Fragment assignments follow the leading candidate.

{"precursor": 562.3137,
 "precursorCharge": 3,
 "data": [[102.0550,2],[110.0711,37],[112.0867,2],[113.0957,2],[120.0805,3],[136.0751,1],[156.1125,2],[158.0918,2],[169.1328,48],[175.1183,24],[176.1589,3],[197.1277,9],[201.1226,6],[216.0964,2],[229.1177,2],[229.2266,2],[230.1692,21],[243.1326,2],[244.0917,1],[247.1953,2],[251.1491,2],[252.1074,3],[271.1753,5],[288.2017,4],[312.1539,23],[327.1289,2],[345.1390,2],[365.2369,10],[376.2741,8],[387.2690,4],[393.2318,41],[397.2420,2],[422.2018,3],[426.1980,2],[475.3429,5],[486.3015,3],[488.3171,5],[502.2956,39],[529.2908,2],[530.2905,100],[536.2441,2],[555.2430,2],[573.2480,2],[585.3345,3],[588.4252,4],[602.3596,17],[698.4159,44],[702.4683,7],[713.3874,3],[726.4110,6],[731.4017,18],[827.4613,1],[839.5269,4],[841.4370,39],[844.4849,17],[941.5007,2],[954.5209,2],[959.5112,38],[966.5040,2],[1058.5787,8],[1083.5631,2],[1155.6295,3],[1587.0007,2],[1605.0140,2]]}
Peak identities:
175.1183 → y1 +R
288.2017 → y2 +I
387.2690 → y3 +V
488.3171 → y4 +T
602.3596 → y5 +N
731.4017 → y6 +E
844.4849 → y7 +I
959.5112 → y8 +D
1058.5787 → y9 +V
1155.6295 → y10 +P
393.2318 → b1 +(+229.16)-Y
530.2905 → b2 +H
726.4110 → b4 +PV
841.4370 → b5 +D
954.5209 → b6 +I
1083.5631 → b7 +E
158.0918 → y1-NH3
271.1753 → y2-NH3
585.3345 → y5-NH3
713.3874 → y6-H2O
827.4613 → y7-NH3
941.5007 → y8-H2O
365.2369 → a1
502.2956 → a2
698.4159 → a4
169.1328 → internal-PV-CO
197.1277 → internal-PV
201.1226 → internal-TV
216.0964 → internal-NT
229.1177 → internal-DI
243.1326 → internal-IE
244.0917 → internal-EN
312.1539 → internal-PVD
327.1289 → internal-ENT-H2O
345.1390 → internal-ENT
102.0550 → Imm-E
110.0711 → Imm-H
112.0867 → Imm-R-NH3
136.0751 → Imm-Y
230.1692 → tag ion
Candidate peptides:
1. (+229.16)-YHPVDIENTVIR (confidence 0.99)
Formula: C73[13C]4H122N19[15N]O22 | Monoisotopic mass: 1683.9147 Da | Error: +2.7 ppm | Share of listed intensity explained: 90% | Backbone bonds with an ion: 11 of 11 | Observed mass: 1683.919 Da

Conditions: organism=Nematostella vectensis. Recorded for this sample: material: decellularized mesoglea (extracellular matrix). Digest: trypsin. Instrument of acquisition: Q Exactive.